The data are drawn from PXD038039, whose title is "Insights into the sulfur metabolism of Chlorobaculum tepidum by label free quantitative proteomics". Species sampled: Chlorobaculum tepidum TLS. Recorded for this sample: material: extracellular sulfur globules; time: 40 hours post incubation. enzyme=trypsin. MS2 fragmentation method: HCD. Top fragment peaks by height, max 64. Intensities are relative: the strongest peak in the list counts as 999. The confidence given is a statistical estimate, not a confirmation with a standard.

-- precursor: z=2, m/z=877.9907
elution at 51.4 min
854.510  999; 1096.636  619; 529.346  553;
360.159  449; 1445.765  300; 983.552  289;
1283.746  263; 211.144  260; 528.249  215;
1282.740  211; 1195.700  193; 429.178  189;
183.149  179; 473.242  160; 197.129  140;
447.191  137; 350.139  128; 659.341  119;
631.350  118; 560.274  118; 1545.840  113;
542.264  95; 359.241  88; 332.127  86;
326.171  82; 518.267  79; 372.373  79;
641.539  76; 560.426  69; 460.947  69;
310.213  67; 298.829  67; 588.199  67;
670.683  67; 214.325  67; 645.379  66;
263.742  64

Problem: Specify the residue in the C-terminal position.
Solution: Arginine, symbol R.

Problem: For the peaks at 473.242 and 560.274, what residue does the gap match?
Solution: The observed gap, 87.032, agrees with the residue mass of serine (S), 87.032.

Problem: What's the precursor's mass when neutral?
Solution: 1753.967 Da, i.e. (m/z − 1.00728) × 2.

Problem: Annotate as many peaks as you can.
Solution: {"y3 +ALR": 359.241, "y5 +AV": 529.346, "y8 +PLD": 854.510, "y9 +E": 983.552, "y10 +L": 1096.636, "y11 +V": 1195.700, "y12 +S": 1282.740, "y13 +M[Dioxidation]": 1445.765, "b2 +LP": 211.144, "b3 +V": 310.213, "b4 +M[Dioxidation]": 473.242, "b5 +S": 560.274, "b6 +V": 659.341, "b5-H2O": 542.264, "a2": 183.149, "a6": 631.350, "int PV": 197.129, "int PLD": 326.171, "int VM[Dioxidation]S-H2O": 332.127, "int VM[Dioxidation]S": 350.139, "int PVM[Dioxidation]": 360.159, "int PVM[Dioxidation]S": 447.191, "y12 isotope": 1283.746}

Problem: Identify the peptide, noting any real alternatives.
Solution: LPVM[Dioxidation]SVLEPLDAVALR [probable, 90%]

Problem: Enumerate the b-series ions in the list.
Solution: b2, b3, b4, b5 and b6.

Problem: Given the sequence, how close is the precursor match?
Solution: The calculated m/z is 877.9897, so the error is +1.2 ppm.